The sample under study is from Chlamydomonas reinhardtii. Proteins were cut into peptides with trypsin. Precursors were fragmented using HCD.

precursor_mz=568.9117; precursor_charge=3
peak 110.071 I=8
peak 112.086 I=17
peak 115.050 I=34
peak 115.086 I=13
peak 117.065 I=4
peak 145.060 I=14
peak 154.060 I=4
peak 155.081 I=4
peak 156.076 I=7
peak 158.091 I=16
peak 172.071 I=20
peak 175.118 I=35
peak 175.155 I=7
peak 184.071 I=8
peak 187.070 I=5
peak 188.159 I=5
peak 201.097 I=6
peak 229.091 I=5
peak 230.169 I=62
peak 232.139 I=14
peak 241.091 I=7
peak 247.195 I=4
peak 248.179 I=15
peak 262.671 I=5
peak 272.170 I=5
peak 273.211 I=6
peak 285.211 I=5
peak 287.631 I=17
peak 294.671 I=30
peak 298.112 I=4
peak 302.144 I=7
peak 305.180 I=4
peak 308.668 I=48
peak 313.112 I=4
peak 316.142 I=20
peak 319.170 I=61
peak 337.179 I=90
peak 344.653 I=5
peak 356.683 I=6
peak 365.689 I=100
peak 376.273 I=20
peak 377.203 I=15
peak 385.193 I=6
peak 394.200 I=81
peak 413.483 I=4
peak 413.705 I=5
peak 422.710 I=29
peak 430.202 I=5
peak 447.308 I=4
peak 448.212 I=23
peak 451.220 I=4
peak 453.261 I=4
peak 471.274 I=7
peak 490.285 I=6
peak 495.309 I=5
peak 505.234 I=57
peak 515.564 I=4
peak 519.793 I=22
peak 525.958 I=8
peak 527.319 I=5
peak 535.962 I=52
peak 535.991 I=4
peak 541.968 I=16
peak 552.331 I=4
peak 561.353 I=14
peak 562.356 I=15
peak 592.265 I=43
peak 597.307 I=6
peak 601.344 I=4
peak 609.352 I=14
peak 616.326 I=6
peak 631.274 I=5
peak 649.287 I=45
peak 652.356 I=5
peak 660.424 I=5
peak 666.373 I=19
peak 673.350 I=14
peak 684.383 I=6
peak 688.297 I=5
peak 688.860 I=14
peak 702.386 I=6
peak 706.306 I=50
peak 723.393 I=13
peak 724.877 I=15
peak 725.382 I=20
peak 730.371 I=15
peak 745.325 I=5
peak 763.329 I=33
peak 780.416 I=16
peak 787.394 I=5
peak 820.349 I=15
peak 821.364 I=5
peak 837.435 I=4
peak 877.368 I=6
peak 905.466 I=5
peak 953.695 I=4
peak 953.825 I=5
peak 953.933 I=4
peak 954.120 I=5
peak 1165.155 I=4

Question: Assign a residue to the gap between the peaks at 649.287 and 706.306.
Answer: Here the gap is 57.019, a match for glycine (G) with its residue mass of 57.021.

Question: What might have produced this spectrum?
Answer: (tmt)-M(ox)LS(ph)GGGGGGGGSGESGR
Conf.: very strong, 99%

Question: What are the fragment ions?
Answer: 230.169 (whole tag) | 319.170 (y3) | 505.234 (y5) | 706.306 (y8) | 649.287 (y7) | 592.265 (y6) | 175.118 (y1) | 763.329 (y9) | 448.212 (y4) | 316.142 (y7-H2O(2+)) | 172.071 (internal-GGG) | 112.086 (imm. R-NH3) | 287.631 (y6-H2O(2+)) | 158.091 (y1-NH3) | 730.371 (b6-H3PO4) | 820.349 (y10) | 377.203 (b1) | 673.350 (b5-H3PO4) | 232.139 (y2) | 302.144 (y3-NH3) | 877.368 (y11) | 490.285 (b2) | 616.326 (b4-H3PO4) | 229.091 (internal-GGGG) | 344.653 (y8-H2O(2+)) | 745.325 (y9-H2O) | 430.202 (y4-H2O) | 787.394 (b7-H3PO4) | 631.274 (y7-H2O) | 688.297 (y8-H2O)

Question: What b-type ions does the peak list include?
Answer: b1 and b2.

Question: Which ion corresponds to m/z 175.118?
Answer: At m/z 175.118: y1, corresponding to the last residue (R), charge 1+.

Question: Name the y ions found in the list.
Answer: y1, y2, y3, y4, y5, y6, y7, y8, y9, y10 and y11.

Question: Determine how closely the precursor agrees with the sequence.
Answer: The m/z should be 568.9118 in theory, so the error is -0.3 ppm.